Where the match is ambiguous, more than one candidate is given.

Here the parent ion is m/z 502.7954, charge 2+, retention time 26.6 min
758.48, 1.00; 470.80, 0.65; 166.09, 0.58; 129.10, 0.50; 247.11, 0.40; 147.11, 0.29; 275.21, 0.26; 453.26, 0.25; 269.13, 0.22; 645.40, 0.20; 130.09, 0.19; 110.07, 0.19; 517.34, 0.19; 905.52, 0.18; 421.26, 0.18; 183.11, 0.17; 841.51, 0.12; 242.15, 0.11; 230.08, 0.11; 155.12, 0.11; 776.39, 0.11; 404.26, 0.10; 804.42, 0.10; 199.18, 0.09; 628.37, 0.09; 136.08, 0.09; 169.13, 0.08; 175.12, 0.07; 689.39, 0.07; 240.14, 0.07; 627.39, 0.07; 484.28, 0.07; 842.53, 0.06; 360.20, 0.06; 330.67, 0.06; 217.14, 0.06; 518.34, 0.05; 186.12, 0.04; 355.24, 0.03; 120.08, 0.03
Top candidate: VM(+15.99)LQLEKK [99%]
Modifications: oxidation on M2
Elemental formula: C44H81N11O13S
Explained intensity: 70%
Bonds covered: 7 of 7
Protein: Inositol polyphosphate-5-phosphatase A (INPP5A, Q14642)
Protein positions: 277-284
Protein's organism: Homo sapiens
Neutral mass: 1003.576 Da
Order taken from the database: none
Ion assignments: 758.48 [y6]; 470.80 [p-CH4SO²⁺]; 129.10 [y1-H2O]; 247.11 [b2]; 147.11 [y1]; 275.21 [y2]; 453.26 [y7²⁺]; 645.40 [y5]; 130.09 [y1-NH3]; 517.34 [y4]; 905.52 [y7]; 421.26 [y7-CH4SO²⁺]; 183.11 [b2-CH4SO]; 841.51 [y7-CH4SO]; 242.15 [int. LQ]; 404.26 [y3]; 628.37 [y5-NH3]; 627.39 [y5-H2O]; 484.28 [int. LQLE]; 360.20 [b3]; 355.24 [int. LQL]

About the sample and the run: Taxon: Homo sapiens. Proteolysis: trypsin. Fragmentation | HCD.